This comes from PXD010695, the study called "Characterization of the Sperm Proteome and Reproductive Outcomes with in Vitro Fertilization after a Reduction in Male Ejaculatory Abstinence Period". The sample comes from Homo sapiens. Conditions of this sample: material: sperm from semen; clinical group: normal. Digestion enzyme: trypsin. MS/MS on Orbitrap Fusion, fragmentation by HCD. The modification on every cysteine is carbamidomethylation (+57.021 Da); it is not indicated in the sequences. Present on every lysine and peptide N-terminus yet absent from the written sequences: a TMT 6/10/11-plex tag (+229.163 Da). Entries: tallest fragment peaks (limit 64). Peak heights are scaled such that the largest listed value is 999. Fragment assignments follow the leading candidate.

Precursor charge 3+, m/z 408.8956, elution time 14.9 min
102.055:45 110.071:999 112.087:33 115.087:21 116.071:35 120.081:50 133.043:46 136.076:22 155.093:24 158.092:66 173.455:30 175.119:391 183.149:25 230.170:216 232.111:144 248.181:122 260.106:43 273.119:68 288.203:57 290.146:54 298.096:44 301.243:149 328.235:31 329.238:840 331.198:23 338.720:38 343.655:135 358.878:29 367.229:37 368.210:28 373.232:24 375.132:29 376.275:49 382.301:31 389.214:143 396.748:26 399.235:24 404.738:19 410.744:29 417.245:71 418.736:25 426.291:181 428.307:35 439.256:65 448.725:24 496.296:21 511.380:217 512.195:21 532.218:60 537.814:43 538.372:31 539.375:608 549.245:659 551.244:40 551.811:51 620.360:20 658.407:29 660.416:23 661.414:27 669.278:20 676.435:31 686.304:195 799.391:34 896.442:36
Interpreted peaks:
| m/z | ion |
|---|---|
| 110.071 | H immonium |
| 112.087 | R-NH3 immonium |
| 133.043 | C(cam) immonium |
| 158.092 | y1-NH3 |
| 175.119 | y1 |
| 230.170 | cleaved tag |
| 232.111 | int CV-CO |
| 260.106 | int CV |
| 273.119 | y2-NH3 |
| 290.146 | y2 |
| 298.096 | int HC |
| 301.243 | a1 |
| 329.238 | b1 |
| 338.720 | b4 2+ |
| 343.655 | y5 2+ |
| 375.132 | int CVD |
| 389.214 | y3 |
| 418.736 | b5 2+ |
| 426.291 | b2 |
| 448.725 | y7 2+ |
| 511.380 | a3 |
| 512.195 | int HCVD |
| 532.218 | y4-NH3 |
| 539.375 | b3 |
| 549.245 | y4 |
| 669.278 | y5-NH3 |
| 676.435 | b4 |
| 686.304 | y5 |
| 799.391 | y6 |
| 896.442 | y7 |
Likeliest peptide: VPLHCVDR - 99%
PTMs: only the fixed ones | Mass error: +0.2 ppm | Backbone bonds with an ion: 7 of 7 | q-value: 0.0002 | Order taken from the database: none